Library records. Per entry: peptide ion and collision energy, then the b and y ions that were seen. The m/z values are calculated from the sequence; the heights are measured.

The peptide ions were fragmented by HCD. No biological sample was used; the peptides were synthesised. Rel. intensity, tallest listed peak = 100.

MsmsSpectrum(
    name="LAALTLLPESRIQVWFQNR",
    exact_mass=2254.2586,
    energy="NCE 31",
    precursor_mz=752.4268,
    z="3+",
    m_z=[175.119, 185.128, 256.166, 289.162, 369.250, 417.220, 470.297, 564.289, 583.381, 623.844, 667.360, 696.465, 731.881, 750.368, 780.408, 836.950, 849.437, 893.492, 944.015, 977.495, 1000.557, 1036.076, 1071.595, 1090.579],
    I=[3, 24, 30, 1, 3, 1, 7, 1, 5, 1, 16, 1, 1, 3, 100, 46, 1, 36, 58, 1, 14, 16, 4, 1],
    label=["y1", "b2", "b3", "y2", "b4", "y3", "b5", "y4", "b6", "y9²⁺", "y10²⁺", "b7", "y11²⁺", "y5", "y12²⁺", "y13²⁺", "y6", "y14²⁺", "y15²⁺", "y7", "y16²⁺", "y17²⁺", "y18²⁺", "y8"]
)

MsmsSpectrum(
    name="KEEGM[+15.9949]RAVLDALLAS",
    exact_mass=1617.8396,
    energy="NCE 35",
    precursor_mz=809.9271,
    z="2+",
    m_z=[106.050, 177.087, 258.145, 290.171, 387.187, 459.229, 515.771, 573.285, 608.803, 665.345, 721.887, 757.406, 818.383, 917.451, 1030.535, 1145.562, 1216.599, 1329.683],
    I=[6, 9, 3, 3, 4, 6, 13, 45, 94, 100, 31, 11, 4, 5, 6, 8, 12, 10],
    label=["y1", "y2", "b2", "y3", "b3", "b8²⁺", "b9²⁺", "b10²⁺", "b11²⁺", "b12²⁺", "b13²⁺", "b14²⁺", "b7", "b8", "b9", "b10", "b11", "b12"]
)

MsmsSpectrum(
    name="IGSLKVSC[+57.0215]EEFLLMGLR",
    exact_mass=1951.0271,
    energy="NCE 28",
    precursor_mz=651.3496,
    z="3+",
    m_z=[171.113, 175.119, 258.145, 288.203, 295.178, 345.224, 351.720, 371.229, 425.254, 476.265, 487.752, 499.324, 552.274, 589.349, 598.392, 625.808, 682.350, 685.424, 702.433, 727.363, 791.410, 845.455, 849.502, 891.468, 919.979, 974.498, 978.544, 1103.540, 1107.587, 1250.609, 1354.649, 1363.693],
    I=[11, 10, 6, 5, 1, 41, 2, 2, 2, 73, 8, 4, 31, 100, 8, 30, 11, 2, 58, 2, 5, 8, 42, 11, 28, 14, 14, 33, 5, 19, 4, 5],
    label=["b2", "y1", "b3", "y2", "y5²⁺", "y3", "y6²⁺", "b4", "y7²⁺", "y4", "b9²⁺", "b5", "b10²⁺", "y5", "b6", "b11²⁺", "b12²⁺", "b7", "y6", "y12²⁺", "y13²⁺", "b8", "y7", "y15²⁺", "y16²⁺", "b9", "y8", "b10", "y9", "b11", "y11", "b12"]
)

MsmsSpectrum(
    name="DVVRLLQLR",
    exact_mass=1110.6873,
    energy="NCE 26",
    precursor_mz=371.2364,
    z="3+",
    m_z=[175.119, 208.634, 215.103, 235.640, 265.176, 288.203, 292.182, 348.724, 399.769, 416.262, 449.303, 470.272, 498.837, 529.346, 583.356, 642.430, 696.440],
    I=[2, 1, 4, 1, 1, 3, 1, 1, 7, 7, 100, 2, 3, 2, 3, 2, 1],
    label=["y1", "y3²⁺", "b2", "b4²⁺", "y4²⁺", "y2", "b5²⁺", "b6²⁺", "y6²⁺", "y3", "y7²⁺", "b4", "y8²⁺", "y4", "b5", "y5", "b6"]
)